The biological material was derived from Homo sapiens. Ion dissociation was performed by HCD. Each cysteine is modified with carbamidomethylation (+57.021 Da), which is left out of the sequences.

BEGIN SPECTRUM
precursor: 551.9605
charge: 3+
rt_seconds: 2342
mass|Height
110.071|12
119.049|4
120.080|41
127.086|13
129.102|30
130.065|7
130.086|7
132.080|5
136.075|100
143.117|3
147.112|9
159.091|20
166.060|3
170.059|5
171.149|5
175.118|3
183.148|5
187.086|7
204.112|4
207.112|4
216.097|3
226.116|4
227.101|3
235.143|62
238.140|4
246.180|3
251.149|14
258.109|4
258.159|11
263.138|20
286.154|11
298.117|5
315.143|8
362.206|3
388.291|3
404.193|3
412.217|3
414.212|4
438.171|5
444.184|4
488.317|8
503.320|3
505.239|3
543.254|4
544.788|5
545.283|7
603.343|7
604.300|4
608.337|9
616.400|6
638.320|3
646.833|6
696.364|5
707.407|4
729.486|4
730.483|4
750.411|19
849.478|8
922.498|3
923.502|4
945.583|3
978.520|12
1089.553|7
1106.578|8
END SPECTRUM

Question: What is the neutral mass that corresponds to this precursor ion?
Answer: Computed: 1652.860 Da. Method: (m/z − 1.00728) × 3.

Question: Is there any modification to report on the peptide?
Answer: The answer is no.

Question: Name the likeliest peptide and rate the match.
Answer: YVVWQEVFDNKVK (secure, 99%)

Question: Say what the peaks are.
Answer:
136.075: imm Y
235.143: a2
120.080: imm F
129.102: y1-18
159.091: imm W
263.138: b2
750.411: y6
978.520: y8
286.154: VW internal
258.159: VW-28 internal
147.112: y1
849.478: y7
488.317: y4
1106.578: y9
315.143: WQ internal
545.283: y9-17^2+
1089.553: y9-17
603.343: y5
130.086: y1-17
646.833: y10^2+
696.364: y11^2+
544.788: y9-18^2+
258.109: QE internal
444.184: WQE internal
414.212: VWQ internal
543.254: VWQE internal
362.206: b3
246.180: y2
638.320: y10-17^2+
505.239: FDNK internal
Probable second peptide in the scan: KGPEPVVSQIIDKLK (3+), giving y3 388.291, b4 412.217, y4 503.320, b6 608.337, y5 616.400, b7 707.407, y6 729.486, b9 922.498